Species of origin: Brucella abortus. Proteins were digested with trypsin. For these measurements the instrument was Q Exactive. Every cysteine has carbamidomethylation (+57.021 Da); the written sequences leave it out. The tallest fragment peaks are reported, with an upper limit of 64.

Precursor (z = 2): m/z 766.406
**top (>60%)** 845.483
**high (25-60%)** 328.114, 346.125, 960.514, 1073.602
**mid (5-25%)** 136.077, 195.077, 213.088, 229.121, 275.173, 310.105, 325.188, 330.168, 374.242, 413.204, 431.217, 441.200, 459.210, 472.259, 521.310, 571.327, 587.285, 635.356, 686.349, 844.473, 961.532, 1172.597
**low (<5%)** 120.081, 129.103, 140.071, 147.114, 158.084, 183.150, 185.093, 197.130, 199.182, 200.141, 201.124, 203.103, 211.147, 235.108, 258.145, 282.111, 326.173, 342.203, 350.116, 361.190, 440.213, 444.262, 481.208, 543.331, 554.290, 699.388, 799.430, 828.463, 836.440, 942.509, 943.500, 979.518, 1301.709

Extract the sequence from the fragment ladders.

The precursor ion (m/z 766.406, charge 2+) has a neutral mass of 1530.797 Da.

Reading the y ions from the C-terminus, with water plus a proton (19.018) as the start:
y1 147.114: +128.096 = K
y2 275.173: +128.059 = Q
y3 374.242: +99.069 = V
y4 521.310: +147.068 = F
y5 635.356: +114.046 = N
y7 845.483: +210.127 = tentatively L/I + P, order unknown
y8 960.514: +115.031 = D
y9 1073.602: +113.088 = L/I
y11 1301.709: +228.107 = tentatively D + L/I, or E + V, or M + P, order unknown
Step from the final y ion to the whole peptide (MH+): 230.10 = tentatively E + T, or M + V, order unknown

b series, N-terminal residue first, counted from a proton (1.007):
b? 346.125: +345.118 = a gap that this step does not resolve
b? 459.210: +113.085 = L/I

Given the precursor mass, the b ion at 346.125 and the y ion at 1301.709 break bonds that are 115.02 apart: D

Partial sequence: <gap 230.10>DLLD<gap 210.127>NFVQK. L = Leu or Ile.

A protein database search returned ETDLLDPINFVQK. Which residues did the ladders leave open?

The gap of 230.10 is ET, calculated 230.090.
The gap of 210.127 is PI, calculated 210.137.
Its calculated mass is 1530.793 Da, and the precursor gives 1530.797.

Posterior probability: 0.99
Peak assignments: y7 at 845.483, y8 at 960.514, b3 at 346.125, y9 at 1073.602, b3-H2O at 328.114, y5 at 635.356, b4-H2O at 441.200, internal PIN at 325.188, a4 at 431.217, b4 at 459.210, internal PINFV at 571.327, internal PINF at 472.259, y4 at 521.310, y2 at 275.173, internal DL at 229.121, b2-H2O at 213.088, y3 at 374.242, internal TDL at 330.168, internal DL-CO at 201.124, y2-NH3 at 258.145, internal DPIN at 440.213, y1 at 147.114, y7-NH3 at 828.463, y11 at 1301.709, internal PINFVQ at 699.388, internal NFV at 361.190, y8-H2O at 942.509, internal LDP at 326.173, b5-H2O at 554.290, y8-NH3 at 943.500, internal DLL at 342.203, y1-H2O at 129.103, a2 at 203.103, imm. F at 120.081